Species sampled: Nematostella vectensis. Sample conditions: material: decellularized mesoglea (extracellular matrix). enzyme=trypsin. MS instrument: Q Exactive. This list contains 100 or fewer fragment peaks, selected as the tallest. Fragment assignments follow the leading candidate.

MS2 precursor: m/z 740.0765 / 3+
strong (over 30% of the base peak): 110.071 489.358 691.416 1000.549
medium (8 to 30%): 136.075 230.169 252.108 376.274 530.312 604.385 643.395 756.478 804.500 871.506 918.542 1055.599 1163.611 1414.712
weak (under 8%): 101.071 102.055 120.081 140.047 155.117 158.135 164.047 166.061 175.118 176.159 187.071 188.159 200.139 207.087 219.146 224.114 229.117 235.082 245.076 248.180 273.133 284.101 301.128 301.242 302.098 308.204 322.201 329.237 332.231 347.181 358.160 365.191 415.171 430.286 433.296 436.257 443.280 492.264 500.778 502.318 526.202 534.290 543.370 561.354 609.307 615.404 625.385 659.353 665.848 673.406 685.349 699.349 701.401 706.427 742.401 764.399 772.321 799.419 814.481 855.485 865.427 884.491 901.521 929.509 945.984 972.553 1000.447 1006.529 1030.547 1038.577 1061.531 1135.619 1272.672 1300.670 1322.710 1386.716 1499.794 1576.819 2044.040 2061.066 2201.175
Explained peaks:
imm(E)	102.055
imm(H)	110.071
imm(Y)	136.075
internal-HN-CO	224.114
internal-ID	229.117
cleaved tag	230.169
internal-DE	245.076
internal-HN	252.108
internal-YH-CO	273.133
internal-YH	301.128
a1	301.242
b1	329.237
internal-IDE	358.160
internal-HNI	365.191
y1	376.274
internal-YHN	415.171
b2	443.280
y2	489.358
a3	502.318
b3	530.312
y3	604.385
a4	615.404
b4-H2O	625.385
b4	643.395
y9-NH3 2+	665.848
y4-H2O	673.406
y4	691.416
b10-NH3 2+	699.349
b5	756.478
b11 2+	764.399
y5	804.500
b13 2+	865.427
b6	871.506
y6-NH3	901.521
y6	918.542
a7	972.553
b7	1000.549
y7-NH3	1038.577
y7	1055.599
a8	1135.619
b8	1163.611
a9	1272.672
b9	1300.670
a10	1386.716
b10	1414.712
Possible sequences: {"(+229.16)-VNSIIDEYHNISDLK(+229.16)": "99%"}
PTMs: a TMT 6/10/11-plex tag on the N-terminus and a TMT 6/10/11-plex tag on K15
Elemental formula: C93[13C]8H162N22[15N]2O31
Matched intensity: 84%
Bond coverage: 14 of 14
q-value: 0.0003
Measured neutral mass: 2217.208 Da